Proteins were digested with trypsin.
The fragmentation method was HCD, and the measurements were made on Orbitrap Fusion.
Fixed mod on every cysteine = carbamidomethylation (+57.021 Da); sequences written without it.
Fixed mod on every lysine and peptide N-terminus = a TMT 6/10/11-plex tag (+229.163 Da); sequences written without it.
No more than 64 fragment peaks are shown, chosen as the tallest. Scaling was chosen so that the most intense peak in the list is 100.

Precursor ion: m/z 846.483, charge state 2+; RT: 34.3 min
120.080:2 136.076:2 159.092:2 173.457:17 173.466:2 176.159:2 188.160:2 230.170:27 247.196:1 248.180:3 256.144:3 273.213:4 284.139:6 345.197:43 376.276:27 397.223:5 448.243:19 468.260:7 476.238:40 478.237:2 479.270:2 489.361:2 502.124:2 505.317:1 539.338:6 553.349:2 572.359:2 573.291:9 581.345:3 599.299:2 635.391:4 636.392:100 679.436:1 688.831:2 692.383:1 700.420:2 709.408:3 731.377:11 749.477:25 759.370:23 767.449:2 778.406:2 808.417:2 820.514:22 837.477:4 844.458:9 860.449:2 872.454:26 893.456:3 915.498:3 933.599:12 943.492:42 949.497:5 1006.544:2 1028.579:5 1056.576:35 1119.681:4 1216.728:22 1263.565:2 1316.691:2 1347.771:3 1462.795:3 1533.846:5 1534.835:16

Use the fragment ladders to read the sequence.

With m/z 846.483 and charge 2+, the precursor has a neutral mass of 1690.951 Da.

For the y series, read from the C-terminus and start from water plus a proton (19.018):
y1 376.276: +357.258 = K(+229.16)
y2 539.338: +163.062 = Y
y3 636.392: +97.054 = P
y4 749.477: +113.085 = L/I
y5 820.514: +71.037 = A
y6 933.599: +113.085 = L/I
y7 1119.681: +186.082 = W
y8 1216.728: +97.047 = P
y9 1347.771: +131.043 = M
MH+ - last y ion: 344.19 = D with the terminal +229.16

We read the b series from the N-terminus, starting from a proton (1.007):
b1 345.197: +344.190 = D with the terminal +229.16
b2 476.238: +131.041 = M
b3 573.291: +97.053 = P
b4 759.370: +186.079 = W
b5 872.454: +113.084 = L/I
b6 943.492: +71.038 = A
b7 1056.576: +113.084 = L/I
b9 1316.691: +260.115 = a gap (could be L/I + M(+15.99), or P + Y, in either order)
Last b ion to MH+ minus water: 357.26 = K(+229.16)

DMPWLALPYK is the matched peptide, and its calculated mass is 1690.952 Da. The masses do not tell L from I, so that choice is not read from the ladders.

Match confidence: very strong
Fragment assignments: 376.276 y1, 539.338 y2, 636.392 y3, 749.477 y4, 820.514 y5, 933.599 y6, 1119.681 y7, 1216.728 y8, 1347.771 y9, 345.197 b1, 476.238 b2, 573.291 b3, 759.370 b4, 872.454 b5, 943.492 b6, 1056.576 b7, 1316.691 b9, 448.243 a2, 731.377 a4, 844.458 a5, 915.498 a6, 1028.579 a7, 837.477 precursor-H2O²⁺, 256.144 internal-PW-CO, 284.139 internal-PW, 397.223 internal-PWL, 468.260 internal-PWLA, 581.345 internal-PWLAL, 136.076 Y immonium, 159.092 W immonium, 230.170 whole tag
Apparently also in the isolation window: TIQQCCENILLNAAWLK, 3+, precursor 845.13. Ions: 489.361 y2, 572.359 b3, 700.420 b4, 860.449 b5, 1263.565 b8